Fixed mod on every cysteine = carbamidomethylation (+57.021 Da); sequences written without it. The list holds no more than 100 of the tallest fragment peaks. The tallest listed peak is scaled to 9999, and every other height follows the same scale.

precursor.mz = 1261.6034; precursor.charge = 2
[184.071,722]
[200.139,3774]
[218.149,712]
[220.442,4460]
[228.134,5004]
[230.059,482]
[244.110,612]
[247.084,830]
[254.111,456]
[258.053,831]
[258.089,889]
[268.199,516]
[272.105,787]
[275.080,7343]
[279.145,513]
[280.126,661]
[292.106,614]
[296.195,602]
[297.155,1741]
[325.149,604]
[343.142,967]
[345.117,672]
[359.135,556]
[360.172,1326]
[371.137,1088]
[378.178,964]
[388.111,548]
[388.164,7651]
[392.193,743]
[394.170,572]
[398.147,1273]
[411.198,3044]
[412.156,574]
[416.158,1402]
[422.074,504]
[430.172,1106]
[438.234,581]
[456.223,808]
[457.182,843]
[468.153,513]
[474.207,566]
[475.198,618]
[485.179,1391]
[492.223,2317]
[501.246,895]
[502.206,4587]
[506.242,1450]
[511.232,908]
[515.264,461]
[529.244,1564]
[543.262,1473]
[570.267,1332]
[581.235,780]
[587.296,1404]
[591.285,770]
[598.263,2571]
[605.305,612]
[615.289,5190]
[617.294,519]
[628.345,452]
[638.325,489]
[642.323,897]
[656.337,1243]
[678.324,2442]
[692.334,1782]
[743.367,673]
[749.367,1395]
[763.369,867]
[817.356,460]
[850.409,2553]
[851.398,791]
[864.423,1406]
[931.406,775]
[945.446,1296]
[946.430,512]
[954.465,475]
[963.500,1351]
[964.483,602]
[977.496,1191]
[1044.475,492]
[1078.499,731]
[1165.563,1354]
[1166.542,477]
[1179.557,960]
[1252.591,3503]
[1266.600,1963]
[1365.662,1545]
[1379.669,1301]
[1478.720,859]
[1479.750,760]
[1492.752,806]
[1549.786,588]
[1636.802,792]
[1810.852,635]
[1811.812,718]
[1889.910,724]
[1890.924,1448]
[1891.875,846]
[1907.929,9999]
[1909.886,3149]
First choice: none found

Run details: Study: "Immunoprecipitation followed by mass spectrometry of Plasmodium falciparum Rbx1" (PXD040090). Taxonomy: Plasmodium falciparum 3D7. Conditions of this sample: treatment: Myc-Trap immunoprecipitation; extract: anti-Myc immunoprecipitate eluate. Proteins were proteolysed with trypsin. Run on Q Exactive HF, fragmented with HCD.